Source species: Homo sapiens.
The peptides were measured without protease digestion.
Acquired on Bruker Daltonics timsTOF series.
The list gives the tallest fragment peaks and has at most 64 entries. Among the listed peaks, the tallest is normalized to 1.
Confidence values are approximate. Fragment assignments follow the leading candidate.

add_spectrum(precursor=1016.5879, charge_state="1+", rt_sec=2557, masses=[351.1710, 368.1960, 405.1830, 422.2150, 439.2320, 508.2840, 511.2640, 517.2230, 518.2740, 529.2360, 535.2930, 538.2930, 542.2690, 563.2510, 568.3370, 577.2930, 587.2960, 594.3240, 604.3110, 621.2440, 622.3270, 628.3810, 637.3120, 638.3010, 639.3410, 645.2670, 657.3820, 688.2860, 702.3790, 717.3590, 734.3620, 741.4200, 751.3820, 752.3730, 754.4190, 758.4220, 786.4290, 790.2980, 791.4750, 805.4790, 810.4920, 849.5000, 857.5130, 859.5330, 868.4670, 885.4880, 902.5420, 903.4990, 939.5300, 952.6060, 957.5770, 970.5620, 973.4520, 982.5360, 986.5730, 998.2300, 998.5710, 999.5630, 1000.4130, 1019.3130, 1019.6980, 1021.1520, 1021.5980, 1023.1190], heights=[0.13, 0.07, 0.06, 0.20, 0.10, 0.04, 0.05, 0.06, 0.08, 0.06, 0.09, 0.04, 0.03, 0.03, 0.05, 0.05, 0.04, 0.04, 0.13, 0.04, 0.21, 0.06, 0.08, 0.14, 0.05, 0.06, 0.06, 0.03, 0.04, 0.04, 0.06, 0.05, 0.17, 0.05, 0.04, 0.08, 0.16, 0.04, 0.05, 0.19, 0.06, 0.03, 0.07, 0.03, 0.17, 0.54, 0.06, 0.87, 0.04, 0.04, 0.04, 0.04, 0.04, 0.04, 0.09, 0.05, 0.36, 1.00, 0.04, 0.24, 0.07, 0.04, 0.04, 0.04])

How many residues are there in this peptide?
Number of residues: 9.

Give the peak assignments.
* 805.4790 = y7
* 902.5420 = y8 +P
* 368.1960 = b3 +NPR
* 439.2320 = b4 +A
* 639.3410 = b6 +LS
* 786.4290 = b7 +F
* 885.4880 = b8 +V
* 422.2150 = b4-NH3
* 535.2930 = b5-NH3
* 622.3270 = b6-NH3
* 868.4670 = b8-NH3
* 758.4220 = a7
* 998.5710 = prec-H2O
* 999.5630 = prec-NH3

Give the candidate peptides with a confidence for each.
NPRALSFVL
Confidence in the match: confident

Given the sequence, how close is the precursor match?
The error is -0.8 ppm relative to the theoretical m/z of 1016.5887.

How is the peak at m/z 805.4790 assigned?
You are looking at y7 at m/z 805.4790, which corresponds to the last 7 residues (RALSFVL), charge 1+.

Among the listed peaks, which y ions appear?
y7 and y8.

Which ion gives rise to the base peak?
m/z 999.5630 is assigned as prec-NH3, that is, the whole peptide after loss of ammonia.